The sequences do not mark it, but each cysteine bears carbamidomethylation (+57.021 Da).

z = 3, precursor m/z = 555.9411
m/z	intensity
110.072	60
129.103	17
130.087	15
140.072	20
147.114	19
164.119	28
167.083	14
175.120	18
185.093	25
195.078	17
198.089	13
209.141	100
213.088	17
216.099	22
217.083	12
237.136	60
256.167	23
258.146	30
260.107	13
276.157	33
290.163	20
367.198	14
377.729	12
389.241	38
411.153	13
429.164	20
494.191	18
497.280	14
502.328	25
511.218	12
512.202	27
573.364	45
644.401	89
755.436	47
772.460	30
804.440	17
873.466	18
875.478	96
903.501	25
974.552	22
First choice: ETN(deam)TTSQMQAALLEK (strong, 85%); ETNTTSQ(deam)MQAALLEK (very weak, 10%)
PTMs: deamidation on N3
Molecular formula: C68H116N18O28S
Precursor error: +5.2 ppm
Share of listed intensity explained: 42%
Cleavages seen: 8 of 14
Protein: EMILIN-1 (EMILIN1, Q9Y6C2)
Residues: 764-778
Labelled peaks for the leading candidate: y1-18 = 129.103; y1-17 = 130.087; y1 = 147.114; b2-18 = 213.088; AAL internal = 256.167; y2-18 = 258.146; y2 = 276.157; y7-18^2+ = 377.729; y3 = 389.241; b4-18 = 429.164; y4 = 502.328; y5 = 573.364; y6 = 644.401; y7-17 = 755.436; y7 = 772.460; y8 = 903.501

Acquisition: The origin of the sample is Homo sapiens. Protease used: trypsin. The experiment used HCD for fragmentation.